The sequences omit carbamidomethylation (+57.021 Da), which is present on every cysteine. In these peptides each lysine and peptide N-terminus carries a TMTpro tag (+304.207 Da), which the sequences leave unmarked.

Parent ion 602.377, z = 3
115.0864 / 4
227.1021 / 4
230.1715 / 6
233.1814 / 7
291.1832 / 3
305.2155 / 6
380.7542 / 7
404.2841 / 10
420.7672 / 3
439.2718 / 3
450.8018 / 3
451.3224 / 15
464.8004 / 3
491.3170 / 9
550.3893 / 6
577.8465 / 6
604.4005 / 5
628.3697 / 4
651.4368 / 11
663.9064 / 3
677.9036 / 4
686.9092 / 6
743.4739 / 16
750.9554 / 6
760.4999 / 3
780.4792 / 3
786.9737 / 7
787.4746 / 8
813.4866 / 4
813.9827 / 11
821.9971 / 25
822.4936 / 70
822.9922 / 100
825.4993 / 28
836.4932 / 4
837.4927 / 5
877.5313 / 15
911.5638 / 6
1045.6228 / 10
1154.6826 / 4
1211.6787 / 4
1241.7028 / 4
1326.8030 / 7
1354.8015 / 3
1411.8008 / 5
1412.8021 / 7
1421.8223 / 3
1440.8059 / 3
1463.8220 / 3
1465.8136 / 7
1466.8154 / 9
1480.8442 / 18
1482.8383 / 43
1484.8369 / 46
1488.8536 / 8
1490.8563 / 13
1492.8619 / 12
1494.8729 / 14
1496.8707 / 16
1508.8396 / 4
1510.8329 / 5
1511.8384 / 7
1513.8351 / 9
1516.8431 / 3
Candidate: VSIRPAPETVK (99%)
PTMs: only the fixed ones
Formula: C69[13C]14H143N17[15N]4O22
Theoretical neutral mass: 1804.1068 Da
Cleavages seen: 9 of 10
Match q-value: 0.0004
Species: Bos taurus
Measured neutral mass: 1804.109 Da
Peak identities:
305.2155 → tag ion
380.7542 → b4(2+)
404.2841 → b1
420.7672 → b5-NH3(2+)
439.2718 → y5(2+)
451.3224 → y1
464.8004 → b6(2+)
491.3170 → b2
550.3893 → y2
577.8465 → b8(2+)
604.4005 → b3
628.3697 → b9(2+)
651.4368 → y3
677.9036 → b10(2+)
743.4739 → b4-NH3
760.4999 → b4
780.4792 → y4
877.5313 → y5
911.5638 → b6-NH3
1045.6228 → y7
1154.6826 → b8
1326.8030 → a10
1354.8015 → b10

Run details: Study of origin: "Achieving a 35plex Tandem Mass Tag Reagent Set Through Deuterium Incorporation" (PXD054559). The sample originates from Homo sapiens. The study extends TMTpro isobaric tagging to a 35-plex set by adding deuterium-containing reporter variants, normalising non-deuterated and deuterated channels as separate sub-plexes joined by a bridge channel. The approach was applied to compare protein expression between human cell lines and to a cysteine chemoproteomics experiment for compounds binding Pin1 cysteine-113. Sample details: material: cells. The peptides come from proteins digested with trypsin. Frag. method: HCD.